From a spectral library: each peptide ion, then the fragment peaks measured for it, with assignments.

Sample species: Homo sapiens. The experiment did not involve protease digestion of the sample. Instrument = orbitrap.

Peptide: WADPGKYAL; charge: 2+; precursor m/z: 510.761
productMz = 72.081 abundance = 37,
productMz = 74.061 abundance = 9,
productMz = 84.045 abundance = 9,
productMz = 84.082 abundance = 19 ion = Imm-K-NH3,
productMz = 86.097 abundance = 97 ion = Imm-L/I,
productMz = 87.056 abundance = 3,
productMz = 102.056 abundance = 11,
productMz = 110.072 abundance = 11,
productMz = 120.081 abundance = 18,
productMz = 128.059 abundance = 8,
productMz = 129.103 abundance = 38,
productMz = 130.066 abundance = 32,
productMz = 132.081 abundance = 16,
productMz = 132.102 abundance = 42 ion = y1,
productMz = 136.076 abundance = 16 ion = Imm-Y,
productMz = 145.097 abundance = 11,
productMz = 157.134 abundance = 10,
productMz = 158.097 abundance = 18,
productMz = 159.092 abundance = 98 ion = Imm-W,
productMz = 170.060 abundance = 39,
productMz = 173.091 abundance = 5,
productMz = 173.129 abundance = 38,
productMz = 185.108 abundance = 4,
productMz = 185.128 abundance = 3 ion = y2-H2O,
productMz = 201.123 abundance = 14,
productMz = 203.140 abundance = 5 ion = y2,
productMz = 213.104 abundance = 18,
productMz = 216.798 abundance = 3,
productMz = 218.295 abundance = 3,
productMz = 229.155 abundance = 12,
productMz = 230.130 abundance = 38 ion = a2,
productMz = 231.170 abundance = 3,
productMz = 235.109 abundance = 7,
productMz = 241.098 abundance = 24,
productMz = 258.124 abundance = 17 ion = b2,
productMz = 283.177 abundance = 43 ion = internal PGK,
productMz = 310.115 abundance = 4,
productMz = 324.687 abundance = 6 ion = y6++,
productMz = 338.114 abundance = 20,
productMz = 356.126 abundance = 31,
productMz = 371.241 abundance = 12,
productMz = 373.151 abundance = 6 ion = b3,
productMz = 398.204 abundance = 10 ion = internal DPGK,
productMz = 415.178 abundance = 5,
productMz = 428.228 abundance = 12,
productMz = 446.240 abundance = 37 ion = internal PGKY,
productMz = 467.196 abundance = 5,
productMz = 489.281 abundance = 3,
productMz = 494.301 abundance = 4 ion = y4,
productMz = 517.279 abundance = 38 ion = internal PGKYA,
productMz = 551.315 abundance = 6 ion = y5,
productMz = 561.262 abundance = 4,
productMz = 630.358 abundance = 4,
productMz = 632.303 abundance = 12,
productMz = 648.373 abundance = 100 ion = y6,
productMz = 703.339 abundance = 3,
productMz = 745.405 abundance = 3,
productMz = 759.488 abundance = 3,
productMz = 763.395 abundance = 6 ion = y7,
productMz = 831.339 abundance = 3,
productMz = 834.439 abundance = 4 ion = y8,
productMz = 848.378 abundance = 6,
productMz = 862.350 abundance = 29,
productMz = 1019.595 abundance = 5
Confidence: 99%

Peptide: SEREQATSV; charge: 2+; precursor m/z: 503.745
productMz = 70.065 abundance = 21,
productMz = 72.082 abundance = 50 ion = Imm-V,
productMz = 74.061 abundance = 19 ion = Imm-T,
productMz = 84.045 abundance = 7 ion = Imm-E-H2O,
productMz = 84.082 abundance = 15,
productMz = 86.097 abundance = 6,
productMz = 91.058 abundance = 9,
productMz = 101.072 abundance = 5 ion = Imm-Q,
productMz = 102.056 abundance = 6 ion = Imm-E,
productMz = 110.072 abundance = 10,
productMz = 118.087 abundance = 50 ion = y1,
productMz = 129.103 abundance = 17,
productMz = 143.082 abundance = 3,
productMz = 149.045 abundance = 3,
productMz = 159.113 abundance = 32,
productMz = 161.093 abundance = 8,
productMz = 167.056 abundance = 31,
productMz = 171.077 abundance = 14,
productMz = 173.092 abundance = 7 ion = internal AT,
productMz = 187.108 abundance = 14 ion = y2-H2O,
productMz = 189.087 abundance = 23 ion = a2,
productMz = 205.119 abundance = 100 ion = y2,
productMz = 217.081 abundance = 5 ion = b2,
productMz = 218.540 abundance = 5,
productMz = 239.096 abundance = 13,
productMz = 260.129 abundance = 4,
productMz = 270.144 abundance = 11,
productMz = 299.062 abundance = 62,
productMz = 306.167 abundance = 4 ion = y3,
productMz = 309.155 abundance = 5,
productMz = 328.651 abundance = 3,
productMz = 337.166 abundance = 9,
productMz = 344.976 abundance = 10,
productMz = 359.028 abundance = 8,
productMz = 370.172 abundance = 3,
productMz = 373.180 abundance = 9 ion = b3,
productMz = 378.690 abundance = 5,
productMz = 379.181 abundance = 4,
productMz = 384.170 abundance = 3,
productMz = 392.682 abundance = 6 ion = b7-H2O++,
productMz = 413.197 abundance = 3,
productMz = 415.038 abundance = 21,
productMz = 422.204 abundance = 4,
productMz = 427.194 abundance = 3,
productMz = 427.692 abundance = 6,
productMz = 444.218 abundance = 3,
productMz = 494.738 abundance = 3 ion = precursor-H2O++,
productMz = 602.287 abundance = 4 ion = a5,
productMz = 630.287 abundance = 44 ion = b5,
productMz = 672.294 abundance = 3,
productMz = 673.332 abundance = 42 ion = a6,
productMz = 689.328 abundance = 13,
productMz = 701.323 abundance = 73 ion = b6,
productMz = 757.340 abundance = 3,
productMz = 758.345 abundance = 27,
productMz = 774.370 abundance = 30,
productMz = 784.353 abundance = 32 ion = b7-H2O,
productMz = 790.405 abundance = 3 ion = y7,
productMz = 802.369 abundance = 67 ion = b7,
productMz = 826.377 abundance = 8,
productMz = 861.404 abundance = 11 ion = a8,
productMz = 871.394 abundance = 49 ion = b8-H2O,
productMz = 889.403 abundance = 25 ion = b8,
productMz = 970.452 abundance = 10
Confidence: 99%